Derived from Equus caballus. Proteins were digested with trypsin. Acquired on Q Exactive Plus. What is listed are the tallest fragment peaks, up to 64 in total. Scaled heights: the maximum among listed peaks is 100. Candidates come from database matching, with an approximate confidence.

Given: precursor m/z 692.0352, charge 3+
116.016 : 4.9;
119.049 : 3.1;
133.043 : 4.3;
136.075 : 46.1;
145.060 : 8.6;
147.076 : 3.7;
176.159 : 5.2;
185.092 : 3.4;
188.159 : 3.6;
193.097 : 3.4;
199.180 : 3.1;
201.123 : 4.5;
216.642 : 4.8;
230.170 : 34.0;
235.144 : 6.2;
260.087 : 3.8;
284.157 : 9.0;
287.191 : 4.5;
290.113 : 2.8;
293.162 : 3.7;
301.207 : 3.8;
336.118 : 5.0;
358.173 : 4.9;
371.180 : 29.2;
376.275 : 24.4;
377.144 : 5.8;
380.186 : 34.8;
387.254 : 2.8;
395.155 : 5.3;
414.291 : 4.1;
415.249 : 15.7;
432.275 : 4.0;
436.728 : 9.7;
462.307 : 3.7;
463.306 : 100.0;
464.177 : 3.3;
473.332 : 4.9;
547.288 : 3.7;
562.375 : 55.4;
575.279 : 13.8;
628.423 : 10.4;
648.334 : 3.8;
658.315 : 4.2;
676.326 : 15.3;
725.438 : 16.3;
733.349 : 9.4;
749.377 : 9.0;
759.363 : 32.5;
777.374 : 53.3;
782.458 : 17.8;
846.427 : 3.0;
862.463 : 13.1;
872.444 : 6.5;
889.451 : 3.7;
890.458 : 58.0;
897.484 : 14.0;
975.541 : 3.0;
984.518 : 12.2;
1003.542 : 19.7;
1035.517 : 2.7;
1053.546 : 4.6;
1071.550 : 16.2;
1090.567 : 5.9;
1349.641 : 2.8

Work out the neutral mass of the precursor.
2073.084 Da, from (m/z − 1.00728) × 3.

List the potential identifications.
[TMT6plex]-GQC[Carbamidomethyl]TTLISSN[Deamidated]GYVSK[TMT6plex]
Confidence: very high
Runners-up: none

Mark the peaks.
133.043: C(cam) immonium
136.075: Y immonium
201.123: int. IS
230.170: intact tag
260.087: int. SN[Deamidated]G
287.191: b1
336.118: int. N[Deamidated]GY
376.275: y1
387.254: a2
415.249: b2
463.306: y2
547.288: a3
562.375: y3
575.279: b3
648.334: a4
658.315: b4-H2O
676.326: b4
725.438: y4
749.377: a5
759.363: b5-H2O
777.374: b5
782.458: y5
862.463: a6
872.444: b6-H2O
890.458: b6
897.484: y6
975.541: a7
984.518: y7
1003.542: b7
1053.546: y8-H2O
1071.550: y8
1090.567: b8
1349.641: b11